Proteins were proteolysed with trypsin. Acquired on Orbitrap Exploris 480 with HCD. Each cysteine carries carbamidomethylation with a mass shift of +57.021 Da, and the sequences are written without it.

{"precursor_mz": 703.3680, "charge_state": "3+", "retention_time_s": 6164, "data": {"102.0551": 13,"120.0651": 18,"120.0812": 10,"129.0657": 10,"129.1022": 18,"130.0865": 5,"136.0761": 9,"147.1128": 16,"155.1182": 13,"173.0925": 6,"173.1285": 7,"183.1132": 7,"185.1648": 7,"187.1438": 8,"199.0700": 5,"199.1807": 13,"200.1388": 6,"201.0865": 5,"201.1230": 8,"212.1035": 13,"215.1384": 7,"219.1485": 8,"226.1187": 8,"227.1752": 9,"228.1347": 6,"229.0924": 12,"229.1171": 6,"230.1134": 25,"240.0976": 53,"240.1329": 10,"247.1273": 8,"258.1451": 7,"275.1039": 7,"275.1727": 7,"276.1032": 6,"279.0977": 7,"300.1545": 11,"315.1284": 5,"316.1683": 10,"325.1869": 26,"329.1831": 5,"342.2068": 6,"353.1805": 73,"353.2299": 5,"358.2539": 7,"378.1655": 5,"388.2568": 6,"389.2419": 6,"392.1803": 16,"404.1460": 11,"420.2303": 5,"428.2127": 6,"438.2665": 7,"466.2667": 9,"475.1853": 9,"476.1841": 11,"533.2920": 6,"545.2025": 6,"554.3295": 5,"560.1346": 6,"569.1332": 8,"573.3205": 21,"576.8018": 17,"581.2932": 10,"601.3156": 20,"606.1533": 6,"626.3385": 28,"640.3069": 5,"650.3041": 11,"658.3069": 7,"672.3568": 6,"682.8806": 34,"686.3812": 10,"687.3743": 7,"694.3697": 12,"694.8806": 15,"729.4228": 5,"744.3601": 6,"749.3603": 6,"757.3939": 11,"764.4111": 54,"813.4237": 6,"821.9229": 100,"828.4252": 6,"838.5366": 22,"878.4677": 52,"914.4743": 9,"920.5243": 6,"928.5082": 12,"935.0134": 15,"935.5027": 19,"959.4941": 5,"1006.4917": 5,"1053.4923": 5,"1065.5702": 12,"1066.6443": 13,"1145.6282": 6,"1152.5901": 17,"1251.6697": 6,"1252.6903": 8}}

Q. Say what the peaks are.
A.
- 147.1128: y(1)
- 389.2419: y(3)
- 601.3156: y(5)
- 729.4228: y(6)
- 928.5082: y(8)
- 1065.5702: y(9)
- 533.2920: y(9)^2
- 1152.5901: y(10)
- 576.8018: y(10)^2
- 1251.6697: y(11)
- 626.3385: y(11)^2
- 682.8806: y(12)^2
- 764.4111: y(13)^2
- 821.9229: y(14)^2
- 878.4677: y(15)^2
- 935.0134: y(16)^2
- 240.0976: b(2)
- 353.1805: b(3)
- 466.2667: b(4)
- 581.2932: b(5)
- 744.3601: b(6)
- 129.1022: y(1)-H2O
- 130.0865: y(1)-NH3
- 258.1451: y(2)-H2O
- 420.2303: y(7)-H2O^2
- 813.4237: y(14)-NH3^2
- 212.1035: a(2)
- 325.1869: a(3)
- 199.1807: LL-CO internal
- 201.1230: LD-CO internal
- 227.1752: LL internal
- 229.1171: LD internal
- 279.0977: DY internal
- 392.1803: LDY internal
- 102.0551: imm. E
- 136.0761: imm. Y

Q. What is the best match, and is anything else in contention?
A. [-17.0265]-QQLLDYIVSHAQKPDLEK - fairly confident, 90%

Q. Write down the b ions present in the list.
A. b2, b3, b4, b5 and b6.

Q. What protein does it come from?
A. site-specific DNA-methyltransferase (adenine-specific) (DW075_01165, A0A415G1J1, Bacteroides xylanisolvens), residues 649 to 666.

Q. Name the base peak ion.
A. At m/z 821.9229 the ion is y(14)^2, which denotes the last 14 residues (DYIVSHAQKPDLEK), charge 2+.